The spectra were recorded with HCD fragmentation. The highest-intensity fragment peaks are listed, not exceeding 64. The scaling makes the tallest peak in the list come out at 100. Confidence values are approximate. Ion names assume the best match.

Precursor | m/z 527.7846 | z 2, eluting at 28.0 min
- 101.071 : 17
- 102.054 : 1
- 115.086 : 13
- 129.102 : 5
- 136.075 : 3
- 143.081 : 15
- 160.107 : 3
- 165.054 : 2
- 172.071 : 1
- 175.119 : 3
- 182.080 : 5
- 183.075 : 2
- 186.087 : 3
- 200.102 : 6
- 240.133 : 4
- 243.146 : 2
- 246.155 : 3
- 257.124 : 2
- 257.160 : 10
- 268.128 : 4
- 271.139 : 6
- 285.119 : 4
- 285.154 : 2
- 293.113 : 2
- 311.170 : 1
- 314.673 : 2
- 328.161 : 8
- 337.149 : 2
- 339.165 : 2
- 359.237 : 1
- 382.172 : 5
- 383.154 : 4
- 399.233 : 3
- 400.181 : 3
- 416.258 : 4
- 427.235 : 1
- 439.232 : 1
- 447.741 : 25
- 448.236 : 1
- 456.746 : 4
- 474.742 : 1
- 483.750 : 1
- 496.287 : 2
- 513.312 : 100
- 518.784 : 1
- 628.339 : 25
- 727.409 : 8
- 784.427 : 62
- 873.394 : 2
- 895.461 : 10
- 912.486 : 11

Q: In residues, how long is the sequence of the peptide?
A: Residue count: 11.

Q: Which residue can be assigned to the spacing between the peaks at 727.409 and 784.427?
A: The interval measures 57.018 and matches glycine (G), residue mass 57.021.

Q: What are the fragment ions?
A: 175.119: y1 +R, 246.155: y2 +A, 359.237: y3 +L, 416.258: y4 +G, 513.312: y5 +P, 257.160: y5²⁺, 628.339: y6 +D, 314.673: y6²⁺, 727.409: y7 +V, 784.427: y8 +G, 912.486: y9 +Q, 456.746: y9²⁺, 143.081: b2 +AA, 271.139: b3 +Q, 328.161: b4 +G, 399.233: y4-NH3, 496.287: y5-NH3, 895.461: y9-NH3, 447.741: y9-H2O²⁺, 448.236: y9-NH3²⁺, 483.750: y10-NH3²⁺, 115.086: a2, 243.146: a3, 518.784: precursor-H2O²⁺, 186.087: internal QG, 200.102: internal AQ, 257.124: internal AQG, 285.154: internal QGV, 400.181: internal QGVD, 101.071: immonium Q

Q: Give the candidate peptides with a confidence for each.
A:
1. AAQGVDPGLAR [99%]

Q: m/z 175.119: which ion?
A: The annotation at m/z 175.119 is y1, which stands for the last residue (R), charge 1+.

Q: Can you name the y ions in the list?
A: y1, y2, y3, y4, y5, y6, y7, y8 and y9.